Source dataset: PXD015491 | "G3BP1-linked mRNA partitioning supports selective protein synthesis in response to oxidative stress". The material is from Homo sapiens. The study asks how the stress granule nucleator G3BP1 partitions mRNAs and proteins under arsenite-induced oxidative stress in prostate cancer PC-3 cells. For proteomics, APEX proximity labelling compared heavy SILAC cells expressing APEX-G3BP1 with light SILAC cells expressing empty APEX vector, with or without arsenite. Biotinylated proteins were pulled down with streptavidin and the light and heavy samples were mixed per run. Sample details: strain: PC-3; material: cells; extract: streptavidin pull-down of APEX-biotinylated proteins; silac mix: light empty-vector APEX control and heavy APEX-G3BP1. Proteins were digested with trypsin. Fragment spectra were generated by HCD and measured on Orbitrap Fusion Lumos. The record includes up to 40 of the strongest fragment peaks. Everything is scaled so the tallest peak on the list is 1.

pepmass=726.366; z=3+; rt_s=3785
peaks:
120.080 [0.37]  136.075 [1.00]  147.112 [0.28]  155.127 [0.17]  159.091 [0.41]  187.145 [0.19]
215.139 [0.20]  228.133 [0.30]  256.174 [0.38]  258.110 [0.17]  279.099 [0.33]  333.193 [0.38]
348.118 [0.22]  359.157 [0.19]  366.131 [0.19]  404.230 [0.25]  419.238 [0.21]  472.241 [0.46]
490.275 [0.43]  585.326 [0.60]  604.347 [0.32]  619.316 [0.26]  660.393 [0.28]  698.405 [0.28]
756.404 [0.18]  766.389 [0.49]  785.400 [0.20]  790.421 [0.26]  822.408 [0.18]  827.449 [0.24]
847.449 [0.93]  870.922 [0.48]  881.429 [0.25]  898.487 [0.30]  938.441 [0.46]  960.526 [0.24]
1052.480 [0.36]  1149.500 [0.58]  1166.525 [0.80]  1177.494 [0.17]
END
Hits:
1) ITEQLIEAINNGDFEAYTK(+8), probability 99%
Elemental formula: C90[13C]6H149N21[15N]2O34 | Monoisotopic mass: 2176.0779 Da | Share of listed intensity explained: 62% | Protein match: Calcium/calmodulin-dependent protein kinase type II subunit gamma (CAMK2G, Q13555) | Species: Homo sapiens | Residues whose order the peaks leave open: I1-T2, E3-Q4
Ion assignments:
- 120.08: imm(F)
- 136.08: imm(Y)
- 155.13: y1
- 187.15: a2
- 215.14: b2
- 228.13: int. IN
- 256.17: y2
- 258.11: int. EQ
- 359.16: int. TEQ
- 419.24: y3
- 472.24: b4
- 490.28: y4
- 585.33: b5
- 619.32: y5
- 698.41: b6
- 766.39: y6
- 827.45: b7
- 881.43: y7
- 898.49: b8
- 938.44: y8
- 1052.48: y9
- 1149.50: y10-NH3
- 1166.53: y10